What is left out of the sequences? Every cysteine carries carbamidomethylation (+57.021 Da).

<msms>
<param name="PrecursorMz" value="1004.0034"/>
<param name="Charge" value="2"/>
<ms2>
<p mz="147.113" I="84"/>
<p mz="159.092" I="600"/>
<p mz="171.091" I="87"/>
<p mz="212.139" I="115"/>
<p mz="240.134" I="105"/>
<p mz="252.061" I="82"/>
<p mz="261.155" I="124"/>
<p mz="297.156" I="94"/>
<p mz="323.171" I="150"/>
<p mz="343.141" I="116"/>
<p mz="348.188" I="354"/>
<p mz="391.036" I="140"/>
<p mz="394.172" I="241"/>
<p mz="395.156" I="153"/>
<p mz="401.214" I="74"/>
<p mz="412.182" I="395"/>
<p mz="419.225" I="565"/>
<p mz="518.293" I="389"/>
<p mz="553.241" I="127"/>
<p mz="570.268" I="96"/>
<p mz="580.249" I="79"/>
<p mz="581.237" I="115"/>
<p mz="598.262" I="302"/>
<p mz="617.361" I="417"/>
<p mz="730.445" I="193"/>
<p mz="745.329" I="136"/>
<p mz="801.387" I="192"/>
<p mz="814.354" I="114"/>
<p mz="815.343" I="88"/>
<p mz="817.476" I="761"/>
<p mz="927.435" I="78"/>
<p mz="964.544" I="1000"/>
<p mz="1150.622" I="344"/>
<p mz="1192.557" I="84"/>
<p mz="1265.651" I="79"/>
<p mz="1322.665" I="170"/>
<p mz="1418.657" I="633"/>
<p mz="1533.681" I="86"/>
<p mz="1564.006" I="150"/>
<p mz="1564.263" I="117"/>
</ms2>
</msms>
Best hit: DVDKLNGDWFSIVVASNK, 90%
Modifications: none | Theoretical neutral mass: 2006.0109 Da | Precursor mass error: -9.3 ppm | Residues whose order the peaks leave open: D1-N6
Labelled peaks: y(1) at 147.113, immonium W at 159.092, y(2) at 261.155, y(3) at 348.188, y(4)-18 at 401.214, y(4) at 419.225, y(5) at 518.293, y(6) at 617.361, y(7) at 730.445, y(8) at 817.476, y(9) at 964.544, y(10) at 1150.622, y(11) at 1265.651, y(12) at 1322.665

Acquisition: Organism(s): Rattus norvegicus. The sample: method: nanoLC-MS/MS, data-dependent acquisition, label-free. Peptides were generated by digestion with trypsin.